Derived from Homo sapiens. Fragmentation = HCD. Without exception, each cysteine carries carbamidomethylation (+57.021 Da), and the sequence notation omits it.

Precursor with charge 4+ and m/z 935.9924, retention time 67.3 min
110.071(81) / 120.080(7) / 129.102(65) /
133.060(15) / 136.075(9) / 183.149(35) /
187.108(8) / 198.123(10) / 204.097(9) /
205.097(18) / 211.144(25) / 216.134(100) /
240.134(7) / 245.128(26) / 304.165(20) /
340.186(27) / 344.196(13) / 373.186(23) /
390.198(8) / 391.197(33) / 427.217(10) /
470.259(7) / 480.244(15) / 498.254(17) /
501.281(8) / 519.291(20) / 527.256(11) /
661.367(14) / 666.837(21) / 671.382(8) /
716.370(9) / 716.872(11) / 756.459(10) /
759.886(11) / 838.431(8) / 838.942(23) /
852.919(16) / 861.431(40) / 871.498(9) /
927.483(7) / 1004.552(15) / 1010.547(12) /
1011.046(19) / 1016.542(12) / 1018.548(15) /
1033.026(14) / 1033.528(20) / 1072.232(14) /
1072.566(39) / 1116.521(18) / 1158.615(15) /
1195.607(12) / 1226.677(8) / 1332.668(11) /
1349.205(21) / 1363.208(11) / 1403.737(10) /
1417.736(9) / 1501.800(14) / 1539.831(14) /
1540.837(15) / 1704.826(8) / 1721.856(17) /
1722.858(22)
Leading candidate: FGVSKPLESAPIIAEHPFVPPSAPTRPEVYHVSAN, 90%
Modifications: none; Formula: C173H262N44O49; Bond coverage: 13 of 34; From protein: Titin (TTN, Q8WZ42); Location: 29748-29782; Protein's organism: Homo sapiens; Order not fixed by the main ion series: F1-G2, P6-A10, P11-I12, I13-E15, P17-V19, P20-Y30, V32-S33
Peak labels: 110.071 immonium H, 120.080 immonium F, 133.060 y1, 136.075 immonium Y, 183.149 internal-PL-CO, 187.108 internal-VS, 198.123 internal-SK-H2O, 204.097 y2, 205.097 b2, 211.144 internal-PL, 216.134 internal-SK, 245.128 internal-PF, 304.165 b3, 340.186 internal-PLE, 344.196 internal-PFV, 373.186 b4-H2O, 390.198 y4, 391.197 b4, 427.217 internal-PLES, 498.254 internal-PLESA, 501.281 b5-H2O, 519.291 b5, 527.256 y5, 661.367 internal-PIIAEH, 852.919 y16-NH3 2+, 861.431 y16 2+, 927.483 b9-H2O, 1010.547 b19 2+, 1011.046 b19 2+ M+1, 1016.542 b10, 1033.026 y19 2+, 1033.528 y19 2+ M+1, 1072.232 b30 3+, 1072.566 b30 3+ M+1, 1226.677 b12, 1363.208 y25 2+, 1403.737 b27-NH3 2+, 1539.831 b15, 1540.837 b15 M+1, 1704.826 y16-NH3, 1721.856 y16, 1722.858 y16 M+1